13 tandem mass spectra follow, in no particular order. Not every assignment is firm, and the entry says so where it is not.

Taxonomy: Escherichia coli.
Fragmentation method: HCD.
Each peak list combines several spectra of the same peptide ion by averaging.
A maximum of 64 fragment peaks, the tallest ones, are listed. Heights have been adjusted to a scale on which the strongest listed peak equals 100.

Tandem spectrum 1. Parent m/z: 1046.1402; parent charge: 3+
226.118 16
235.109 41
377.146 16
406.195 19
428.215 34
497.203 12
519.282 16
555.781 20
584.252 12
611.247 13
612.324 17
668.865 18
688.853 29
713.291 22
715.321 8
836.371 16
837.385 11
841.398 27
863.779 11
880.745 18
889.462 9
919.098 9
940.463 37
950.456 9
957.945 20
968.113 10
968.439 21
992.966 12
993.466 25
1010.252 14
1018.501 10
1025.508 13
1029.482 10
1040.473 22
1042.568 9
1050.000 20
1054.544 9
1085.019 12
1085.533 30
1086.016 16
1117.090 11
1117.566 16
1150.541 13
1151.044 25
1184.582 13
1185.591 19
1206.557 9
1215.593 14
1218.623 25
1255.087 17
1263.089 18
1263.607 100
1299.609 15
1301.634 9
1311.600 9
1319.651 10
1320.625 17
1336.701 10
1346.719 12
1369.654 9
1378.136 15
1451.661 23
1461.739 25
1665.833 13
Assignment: SFFDNPQMALAKDN[Deamidated]EQDMIVKEMYDR 98%
Modified residues: deamidation on N14
Chemical formula: C135H206N34O46S3
Intensity explained: 58%
Cleavages seen: 15 of 25
Matched peaks:
- 1263.607: y21++
- 235.109: b2+
- 940.463: y7+
- 1085.533: y18++
- 841.398: y6+
- 1151.044: y19++
- 993.466: y16++
- 1451.661: y24++
- 1040.473: p-NH3+++
- 713.291: y5+
- 968.439: b17-NH3++
- 1050.000: y17++
- 957.945: y15++
- 612.324: int PQMALA
- 1255.087: y21-NH3++
- 1320.625: y22++
- 1086.016: y18++ iso1
- 226.118: int PQ
- 836.371: b7+
- 377.146: int FDN
- 1378.136: y23++
- 1299.609: y10+
- 1184.582: y9+
- 611.247: b5+
- 584.252: y4+
- 497.203: b4+
- 837.385: b7+ iso1
- 968.113: y24+++
- 1311.600: y22-H2O++
- 1206.557: y20-NH3++
- 1369.654: y23-NH3++
- 919.098: y23+++

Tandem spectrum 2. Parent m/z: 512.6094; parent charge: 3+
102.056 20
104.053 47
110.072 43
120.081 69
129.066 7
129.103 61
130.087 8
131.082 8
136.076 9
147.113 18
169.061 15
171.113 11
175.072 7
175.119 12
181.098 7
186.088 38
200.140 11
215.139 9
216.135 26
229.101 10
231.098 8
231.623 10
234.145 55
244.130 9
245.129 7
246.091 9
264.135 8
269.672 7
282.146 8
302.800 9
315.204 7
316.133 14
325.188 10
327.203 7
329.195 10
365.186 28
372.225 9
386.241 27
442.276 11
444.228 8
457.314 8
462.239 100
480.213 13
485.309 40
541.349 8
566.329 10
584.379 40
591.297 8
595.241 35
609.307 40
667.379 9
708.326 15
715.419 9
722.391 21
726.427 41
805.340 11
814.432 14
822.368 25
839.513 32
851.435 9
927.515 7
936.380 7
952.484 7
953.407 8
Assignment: SKVAPTTELFPMSK 99%
Modified residues: none
Chemical formula: C69H114N16O21S
Intensity explained: 54%
Cleavages seen: 11 of 13
Matched peaks:
- 462.239: y4+
- 120.081: F immonium
- 129.103: y1-H2O+
- 234.145: y2+
- 104.053: M immonium
- 609.307: y5+
- 365.186: y3+
- 386.241: b4+
- 216.135: b2+
- 722.391: y6+
- 102.056: E immonium
- 147.113: y1+
- 814.432: b8+
- 316.133: int PMS
- 171.113: int VA
- 231.623: y4++
- 566.329: b6-H2O+
- 229.101: int PM
- 851.435: y7+
- 667.379: b7-H2O+
- 591.297: y5-H2O+
- 231.098: int TE
- 130.087: y1-NH3+
- 444.228: y4-H2O+
- 245.129: int FP
- 927.515: b9+
- 952.484: y8+
- 315.204: b3+

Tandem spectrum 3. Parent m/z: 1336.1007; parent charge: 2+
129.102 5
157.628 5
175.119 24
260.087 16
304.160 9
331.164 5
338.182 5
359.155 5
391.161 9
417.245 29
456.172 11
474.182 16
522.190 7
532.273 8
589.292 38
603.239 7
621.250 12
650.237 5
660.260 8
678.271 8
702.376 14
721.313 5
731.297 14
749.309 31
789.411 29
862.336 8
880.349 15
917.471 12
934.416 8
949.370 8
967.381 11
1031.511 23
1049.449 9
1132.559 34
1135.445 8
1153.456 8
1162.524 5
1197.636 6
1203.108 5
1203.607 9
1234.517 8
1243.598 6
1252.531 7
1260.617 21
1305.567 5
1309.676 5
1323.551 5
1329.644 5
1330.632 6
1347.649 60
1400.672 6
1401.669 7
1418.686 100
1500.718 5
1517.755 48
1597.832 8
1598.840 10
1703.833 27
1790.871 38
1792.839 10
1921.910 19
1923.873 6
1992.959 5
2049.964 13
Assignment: SGDVDFGAMSWVASQ[Deamidated]TNQSLGDLER 75%; else SGDVDFGAMSWVASQTN[Deamidated]QSLGDLER 25%
The site of the modification is ambiguous.
Matched peaks, taking the likeliest candidate:
- 589.292: y5+
- 1132.559: y10+
- 749.309: b8+
- 789.411: y7+
- 417.245: y3+
- 175.119: y1+
- 1031.511: y9+
- 474.182: b5+
- 260.087: b3+
- 880.349: b9+
- 702.376: y6+
- 731.297: b8-H2O+
- 917.471: y8+
- 621.250: b6+
- 967.381: b10+
- 456.172: b5-H2O+
- 304.160: y2+
- 391.161: int DFGA
- 949.370: b10-H2O+
- 678.271: b7+
- 1135.445: b11-H2O+
- 660.260: b7-H2O+
- 1234.517: b12-H2O+
- 532.273: y4+
- 1153.456: b11+
- 862.336: b9-H2O+
- 1401.669: y13-H2O+
- 1252.531: b12+
- 603.239: b6-H2O+
- 1243.598: y11-H2O+
- 1330.632: y12-H2O+
- 331.164: a4+
- 721.313: a8+
- 359.155: b4+
- 1500.718: y14-H2O+

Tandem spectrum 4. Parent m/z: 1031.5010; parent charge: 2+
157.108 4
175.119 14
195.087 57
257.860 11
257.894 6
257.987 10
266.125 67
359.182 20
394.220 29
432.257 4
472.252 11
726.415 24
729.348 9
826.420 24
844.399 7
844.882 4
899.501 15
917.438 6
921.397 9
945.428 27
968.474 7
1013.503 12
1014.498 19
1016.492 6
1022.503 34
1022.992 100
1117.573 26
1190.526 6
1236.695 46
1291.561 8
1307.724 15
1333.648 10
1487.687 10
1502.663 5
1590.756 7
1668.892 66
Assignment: RVSEQESEPNAFQQGISR 90%
Modified residues: none
Chemical formula: C85H136N28O32
Intensity explained: 34%
Cleavages seen: 5 of 17
Matched peaks:
- 1022.992: p-NH3++
- 1022.503: p-H2O++
- 945.428: b8+
- 1117.573: y10+
- 175.119: y1+
- 472.252: b4+
- 1333.648: y12+
- 729.348: b6+
- 1590.756: y14+
- 917.438: a8+
- 432.257: y4+
- 157.108: y1-H2O+

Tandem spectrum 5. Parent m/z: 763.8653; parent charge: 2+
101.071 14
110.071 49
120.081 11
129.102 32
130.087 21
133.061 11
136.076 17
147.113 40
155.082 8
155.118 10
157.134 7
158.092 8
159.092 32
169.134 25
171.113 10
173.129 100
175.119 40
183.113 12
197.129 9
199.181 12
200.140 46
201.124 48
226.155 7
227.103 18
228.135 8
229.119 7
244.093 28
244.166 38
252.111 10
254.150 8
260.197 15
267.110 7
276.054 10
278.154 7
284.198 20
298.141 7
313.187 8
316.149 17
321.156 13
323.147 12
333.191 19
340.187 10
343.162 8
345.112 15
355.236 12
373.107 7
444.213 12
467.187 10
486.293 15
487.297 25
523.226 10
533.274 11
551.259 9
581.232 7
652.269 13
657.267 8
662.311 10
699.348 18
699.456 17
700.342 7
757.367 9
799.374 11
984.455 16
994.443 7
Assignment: SLDQVANHEAEWK 99%
Modified residues: none
Chemical formula: C66H99N19O23
Intensity explained: 45%
Cleavages seen: 9 of 12
Matched peaks:
- 173.129: a2+
- 110.071: H immonium
- 201.124: b2+
- 147.113: y1+
- 159.092: W immonium
- 129.102: y1-H2O+
- 130.087: y1-NH3+
- 333.191: y2+
- 316.149: b3+
- 984.455: y8+
- 101.071: Q immonium
- 183.113: b2-H2O+
- 323.147: int ANH
- 444.213: b4+
- 799.374: y6+
- 533.274: y4+
- 662.311: y5+
- 467.187: int HEAE
- 343.162: int DQV
- 298.141: b3-H2O+
- 994.443: b9+

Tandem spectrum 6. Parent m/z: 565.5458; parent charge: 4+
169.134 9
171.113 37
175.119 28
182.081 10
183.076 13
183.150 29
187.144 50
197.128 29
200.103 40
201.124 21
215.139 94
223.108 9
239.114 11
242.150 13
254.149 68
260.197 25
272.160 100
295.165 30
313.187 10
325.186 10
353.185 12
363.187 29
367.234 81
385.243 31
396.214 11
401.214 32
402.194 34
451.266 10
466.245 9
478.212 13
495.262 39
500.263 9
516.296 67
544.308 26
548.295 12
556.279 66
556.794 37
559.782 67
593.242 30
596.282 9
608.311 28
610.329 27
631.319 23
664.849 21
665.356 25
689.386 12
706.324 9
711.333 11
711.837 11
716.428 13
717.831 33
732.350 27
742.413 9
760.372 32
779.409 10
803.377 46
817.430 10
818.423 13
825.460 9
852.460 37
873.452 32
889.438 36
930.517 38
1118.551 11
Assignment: RPIQDLEHEPIKPLDN[Deamidated]SEK 99%
Modified residues: deamidation on N16
Chemical formula: C98H159N27O34
Intensity explained: 28%
Cleavages seen: 11 of 18
Matched peaks:
- 559.782: b9++
- 803.377: y7+
- 495.262: b8++
- 852.460: b7+
- 402.194: y7++
- 760.372: y13-NH3++
- 593.242: y5+
- 363.187: y3+
- 175.119: b3-H2O++
- 608.311: b10++
- 610.329: b5+
- 665.356: b11++ iso1
- 664.849: b11++
- 478.212: y4+
- 1118.551: b9+
- 706.324: y6+
- 825.460: b14-NH3++
- 466.245: y8++

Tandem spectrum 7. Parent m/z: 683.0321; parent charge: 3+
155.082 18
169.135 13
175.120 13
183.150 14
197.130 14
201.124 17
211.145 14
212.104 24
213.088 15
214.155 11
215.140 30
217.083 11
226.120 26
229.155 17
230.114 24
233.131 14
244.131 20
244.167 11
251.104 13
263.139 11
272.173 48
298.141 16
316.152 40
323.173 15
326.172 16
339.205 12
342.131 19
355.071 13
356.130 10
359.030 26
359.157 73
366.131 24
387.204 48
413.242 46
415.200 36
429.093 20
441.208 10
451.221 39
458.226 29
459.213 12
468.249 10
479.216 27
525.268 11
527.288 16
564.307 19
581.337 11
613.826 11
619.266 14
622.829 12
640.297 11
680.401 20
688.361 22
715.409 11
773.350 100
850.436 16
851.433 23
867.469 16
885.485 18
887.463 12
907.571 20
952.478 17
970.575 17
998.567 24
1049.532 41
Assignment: SQIDRLATLPTYEEAIAR 85%
Modified residues: none
Chemical formula: C89H147N25O30
Intensity explained: 15%
Cleavages seen: 6 of 17
Matched peaks:
- 1049.532: y9+
- 998.567: b9+
- 851.433: y7+
- 688.361: y6+
- 885.485: b8+
- 952.478: y8+
- 970.575: a9+
- 867.469: b8-H2O+
- 175.120: y1+
- 525.268: y9++

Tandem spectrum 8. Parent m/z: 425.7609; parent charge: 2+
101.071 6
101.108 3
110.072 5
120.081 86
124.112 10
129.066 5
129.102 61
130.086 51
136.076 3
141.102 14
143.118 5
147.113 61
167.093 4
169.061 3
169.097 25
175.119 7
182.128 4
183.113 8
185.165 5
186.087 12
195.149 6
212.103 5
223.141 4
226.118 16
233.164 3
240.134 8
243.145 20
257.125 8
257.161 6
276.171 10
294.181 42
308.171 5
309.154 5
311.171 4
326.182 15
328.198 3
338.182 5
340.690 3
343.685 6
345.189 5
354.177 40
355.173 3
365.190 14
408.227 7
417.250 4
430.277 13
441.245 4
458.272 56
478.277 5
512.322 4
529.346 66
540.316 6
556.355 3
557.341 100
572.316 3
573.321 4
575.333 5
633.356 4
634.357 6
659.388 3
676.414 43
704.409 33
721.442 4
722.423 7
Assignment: RTSLVFK 95%
Modified residues: none
Chemical formula: C39H67N11O10
Intensity explained: 65%
Cleavages seen: 4 of 6
Matched peaks:
- 557.341: b5+
- 120.081: F immonium
- 529.346: a5+
- 147.113: y1+
- 129.102: y1-H2O+
- 458.272: b4+
- 130.086: y1-NH3+
- 676.414: a6+
- 294.181: y2+
- 704.409: b6+
- 430.277: a4+
- 276.171: y2-H2O+
- 540.316: b5-NH3+
- 345.189: b3+
- 417.250: p-NH3++
- 441.245: b4-NH3+
- 101.108: K immonium

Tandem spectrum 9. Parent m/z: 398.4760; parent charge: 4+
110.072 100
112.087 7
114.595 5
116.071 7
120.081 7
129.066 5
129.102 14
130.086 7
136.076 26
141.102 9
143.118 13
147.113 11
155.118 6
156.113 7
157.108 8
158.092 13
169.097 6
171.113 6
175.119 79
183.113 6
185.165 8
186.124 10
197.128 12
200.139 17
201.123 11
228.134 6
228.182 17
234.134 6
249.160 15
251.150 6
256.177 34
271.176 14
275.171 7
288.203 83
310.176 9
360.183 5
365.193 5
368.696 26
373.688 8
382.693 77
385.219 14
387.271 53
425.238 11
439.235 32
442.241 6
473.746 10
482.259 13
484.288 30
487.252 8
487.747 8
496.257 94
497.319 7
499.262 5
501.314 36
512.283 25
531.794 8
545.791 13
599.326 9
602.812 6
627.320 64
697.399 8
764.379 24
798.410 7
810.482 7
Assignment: RVEGGQHLNVNVLR 99%
Modified residues: none
Chemical formula: C67H115N25O20
Intensity explained: 74%
Cleavages seen: 12 of 13
Matched peaks:
- 110.072: H immonium
- 496.257: b9++
- 288.203: y2+
- 175.119: y1+
- 382.693: b7++
- 627.320: b6+
- 387.271: y3+
- 501.314: y4+
- 256.177: b2+
- 439.235: b8++
- 484.288: y4-NH3+
- 764.379: b7+
- 200.139: int LN-CO
- 228.182: a2+
- 385.219: b3+
- 271.176: y2-NH3+
- 545.791: b10++
- 158.092: y1-NH3+
- 599.326: a6+
- 157.108: y1-H2O+
- 487.747: b9-NH3++
- 697.399: y6-NH3+
- 487.252: b9-H2O++
- 373.688: b7-H2O++
- 810.482: y7-NH3+
- 112.087: R-NH3 immonium
- 120.081: b2-NH3++
- 251.150: int HL
- 228.134: int LN
- 442.241: b4+
- 602.812: b11++
- 499.262: b5+
- 365.193: int HLN

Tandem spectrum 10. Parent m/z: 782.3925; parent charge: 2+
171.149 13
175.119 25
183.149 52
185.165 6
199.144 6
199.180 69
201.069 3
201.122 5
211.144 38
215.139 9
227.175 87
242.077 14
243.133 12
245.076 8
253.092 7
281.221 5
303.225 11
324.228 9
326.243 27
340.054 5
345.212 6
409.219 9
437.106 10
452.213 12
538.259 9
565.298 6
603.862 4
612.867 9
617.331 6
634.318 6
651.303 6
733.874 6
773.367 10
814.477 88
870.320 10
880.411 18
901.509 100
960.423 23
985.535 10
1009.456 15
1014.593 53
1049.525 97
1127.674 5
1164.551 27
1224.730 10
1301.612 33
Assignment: S[Phospho]GDPLLSPSAVATLR 90%
Modified residues: phosphorylation on S1
Chemical formula: C64H111N18O25P
Intensity explained: 35%
Cleavages seen: 6 of 14
Matched peaks:
- 901.509: y9+
- 814.477: y8+
- 1014.593: y10+
- 175.119: y1+
- 242.077: b3-H3PO4+
- 452.213: b5-H3PO4+
- 1224.730: y12+
- 437.106: b4+
- 612.867: y12++
- 324.228: int PLL
- 565.298: b6-H3PO4+
- 1127.674: y11+
- 340.054: b3+
- 603.862: y12-H2O++

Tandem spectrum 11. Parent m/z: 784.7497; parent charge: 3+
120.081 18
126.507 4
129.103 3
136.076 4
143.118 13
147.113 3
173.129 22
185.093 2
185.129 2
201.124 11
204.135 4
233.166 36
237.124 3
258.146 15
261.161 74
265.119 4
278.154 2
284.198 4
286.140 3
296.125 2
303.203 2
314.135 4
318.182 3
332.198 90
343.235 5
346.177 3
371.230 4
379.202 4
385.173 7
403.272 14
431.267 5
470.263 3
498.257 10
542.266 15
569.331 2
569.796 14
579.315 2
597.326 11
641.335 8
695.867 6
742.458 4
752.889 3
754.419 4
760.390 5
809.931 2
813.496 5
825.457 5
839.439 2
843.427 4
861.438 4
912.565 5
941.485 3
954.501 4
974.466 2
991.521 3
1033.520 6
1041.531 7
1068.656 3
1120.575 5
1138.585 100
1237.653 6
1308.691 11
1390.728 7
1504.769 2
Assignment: SIGIVTYLN[Deamidated]PFIGHHNGDIVGK 90%
Modified residues: deamidation on N9
Chemical formula: C108H166N28O31
Intensity explained: 18%
Cleavages seen: 9 of 21
Matched peaks:
- 173.129: a2+
- 120.081: F immonium
- 258.146: b3+
- 201.124: b2+
- 1390.728: y13+
- 695.867: y13++
- 1033.520: y10+
- 343.235: a4+
- 204.135: y2+
- 136.076: Y immonium
- 371.230: b4+
- 991.521: y18++
- 147.113: y1+
- 129.103: y1-H2O+
- 303.203: y3+
- 839.439: y8+

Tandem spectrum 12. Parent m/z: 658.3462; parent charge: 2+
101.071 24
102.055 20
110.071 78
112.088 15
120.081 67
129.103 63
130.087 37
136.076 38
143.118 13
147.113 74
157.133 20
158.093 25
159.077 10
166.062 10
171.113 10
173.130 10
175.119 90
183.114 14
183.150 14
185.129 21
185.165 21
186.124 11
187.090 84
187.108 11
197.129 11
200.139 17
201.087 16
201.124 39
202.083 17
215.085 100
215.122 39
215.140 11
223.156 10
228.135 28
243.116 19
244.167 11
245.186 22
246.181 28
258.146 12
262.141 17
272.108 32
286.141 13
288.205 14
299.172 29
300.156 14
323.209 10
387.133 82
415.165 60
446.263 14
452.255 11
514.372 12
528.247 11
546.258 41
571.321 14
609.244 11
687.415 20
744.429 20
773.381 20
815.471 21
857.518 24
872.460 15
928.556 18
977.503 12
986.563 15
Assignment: SNQELDDLIIR 90%
Modified residues: none
Chemical formula: C55H94N16O21
Intensity explained: 16%
Cleavages seen: 7 of 10
Matched peaks:
- 175.119: y1+
- 158.093: y1-NH3+
- 857.518: y7+
- 101.071: Q immonium
- 102.055: E immonium
- 744.429: y6+
- 202.083: b2+
- 986.563: y8+
- 112.088: R-NH3 immonium
- 288.205: y2+
- 514.372: y4+

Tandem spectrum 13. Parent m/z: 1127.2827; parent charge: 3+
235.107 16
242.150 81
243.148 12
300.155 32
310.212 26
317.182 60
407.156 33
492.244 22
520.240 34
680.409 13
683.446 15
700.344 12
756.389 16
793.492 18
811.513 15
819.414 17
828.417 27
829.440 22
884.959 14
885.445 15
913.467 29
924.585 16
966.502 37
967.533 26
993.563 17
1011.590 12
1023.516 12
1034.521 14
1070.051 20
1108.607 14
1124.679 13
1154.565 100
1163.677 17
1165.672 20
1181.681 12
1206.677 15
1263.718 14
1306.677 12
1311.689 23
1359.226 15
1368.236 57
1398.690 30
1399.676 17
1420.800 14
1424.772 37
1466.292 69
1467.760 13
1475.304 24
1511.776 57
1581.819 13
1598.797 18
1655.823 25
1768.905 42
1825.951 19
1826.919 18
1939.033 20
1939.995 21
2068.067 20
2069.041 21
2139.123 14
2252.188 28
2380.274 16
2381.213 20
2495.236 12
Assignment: SFGDIPLVHGMPFISGIGIEALQN[Deamidated]KILTILQG 70%; else SFGDIPLVHGMPFISGIGIEALQNKILTILQ[Deamidated]G 30%
The site of the modification is ambiguous.
Matched peaks, taking the likeliest candidate:
- 1154.565: b11+
- 242.150: int LQ
- 317.182: y3+
- 1511.776: b14+
- 1768.905: b17+
- 966.502: b9+
- 520.240: b5+
- 407.156: b4+
- 300.155: y3-NH3+
- 1398.690: b13+
- 913.467: b18++
- 2252.188: b22+
- 828.417: b16++
- 310.212: int PLV
- 1655.823: b16+
- 492.244: a5+
- 829.440: b8+
- 2069.041: b20+ iso1
- 2068.067: b20+
- 1939.033: b19+
- 1070.051: b21++
- 1825.951: b18+
- 1598.797: b15+
- 1399.676: b13+ iso1
- 819.414: b16-H2O++
- 756.389: b14++
- 235.107: b2+
- 884.959: b17++
- 1034.521: b20++
- 2139.123: b21+
- 2495.236: b24+
- 1023.516: b10+